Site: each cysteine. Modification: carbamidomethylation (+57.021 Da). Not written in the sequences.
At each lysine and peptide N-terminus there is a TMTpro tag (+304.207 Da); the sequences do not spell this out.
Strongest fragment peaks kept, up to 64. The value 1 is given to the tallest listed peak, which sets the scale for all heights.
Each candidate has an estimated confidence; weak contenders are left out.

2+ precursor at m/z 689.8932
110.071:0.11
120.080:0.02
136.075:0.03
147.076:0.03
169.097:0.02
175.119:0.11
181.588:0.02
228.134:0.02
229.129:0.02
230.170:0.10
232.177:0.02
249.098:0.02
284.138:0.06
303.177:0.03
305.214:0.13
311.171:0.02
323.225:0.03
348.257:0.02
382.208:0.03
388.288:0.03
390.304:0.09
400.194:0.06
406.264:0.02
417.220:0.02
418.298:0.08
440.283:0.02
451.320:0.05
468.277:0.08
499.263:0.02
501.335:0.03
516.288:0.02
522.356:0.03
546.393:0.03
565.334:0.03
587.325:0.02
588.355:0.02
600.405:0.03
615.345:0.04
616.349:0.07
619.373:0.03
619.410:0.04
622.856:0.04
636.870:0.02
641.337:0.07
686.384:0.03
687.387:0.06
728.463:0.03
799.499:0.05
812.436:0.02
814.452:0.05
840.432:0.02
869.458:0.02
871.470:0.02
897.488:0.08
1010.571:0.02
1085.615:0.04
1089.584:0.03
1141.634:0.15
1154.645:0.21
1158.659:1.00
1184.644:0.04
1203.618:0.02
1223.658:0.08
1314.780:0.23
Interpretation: LM(ox)VQAVNQR - 0.90
Elemental formula: C52[13C]7H104N16[15N]2O17S
Theoretical neutral mass: 1377.7723 Da
Precursor error: -0.3 ppm
Backbone bonds with an ion: 7 of 8
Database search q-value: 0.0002
Labelled peaks:
305.21: whole tag
175.12: y(1)
390.30: a(1)
897.49: y(8)-CH4SO
418.30: b(1)
400.19: y(3)-NH3
799.50: b(5)-CH4SO
814.45: y(7)
728.46: b(4)-CH4SO
565.33: b(2)
501.34: b(2)-CH4SO
600.41: b(3)-CH4SO
303.18: y(2)
587.33: y(5)
417.22: y(3)
499.26: y(4)-NH3
516.29: y(4)

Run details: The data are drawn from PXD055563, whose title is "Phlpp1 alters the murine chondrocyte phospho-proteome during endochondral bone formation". Organism of origin: Mus musculus. Sample conditions: material: chondrocytes; extract: total protein (unenriched); fraction: 07. enzyme=trypsin. Mass spectrometer: Orbitrap Fusion Lumos.